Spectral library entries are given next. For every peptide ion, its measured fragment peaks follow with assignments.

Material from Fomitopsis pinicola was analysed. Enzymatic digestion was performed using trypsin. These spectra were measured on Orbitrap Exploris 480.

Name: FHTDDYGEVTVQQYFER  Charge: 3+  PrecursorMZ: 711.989
120.081, 0.561 (immonium F)
129.102, 0.160
133.061, 0.062
136.076, 0.144 (immonium Y)
143.118, 1.000
147.113, 0.090
155.118, 0.052
171.113, 0.229
173.128, 0.087
175.119, 0.115 (y1)
183.113, 0.082
187.144, 0.113
195.087, 0.076
226.528, 0.180
226.560, 0.737
228.136, 0.100
230.097, 0.085
258.090, 0.204
260.197, 0.072
285.136, 0.136 (b2)
405.159, 0.126
451.229, 0.069 (y3)
589.790, 0.135
614.295, 0.105 (y4)
646.325, 0.075
647.329, 0.080
686.327, 0.057
687.338, 0.170
688.330, 0.081
695.326, 0.094
703.265, 0.063
703.844, 0.383
731.273, 0.101
734.349, 0.238
742.355, 0.102 (y5)
753.382, 0.081
802.377, 0.103
810.894, 0.163
825.375, 0.085
836.311, 0.069
847.440, 0.126
853.401, 0.091
868.389, 0.080
870.410, 0.346 (y6)
874.935, 0.068
879.379, 0.063
891.458, 0.082
920.429, 0.163
926.411, 0.054
931.402, 0.095
936.468, 0.079
948.481, 0.133
965.367, 0.195 (b8)
969.483, 0.101 (y7)
974.415, 0.083
982.930, 0.246
1019.516, 0.079
1070.535, 0.100 (y8)
1071.518, 0.079
1087.504, 0.293
1147.462, 0.075 (b10-H2O)
1166.571, 0.141
1234.582, 0.334
1372.637, 0.080
Confidence: 99%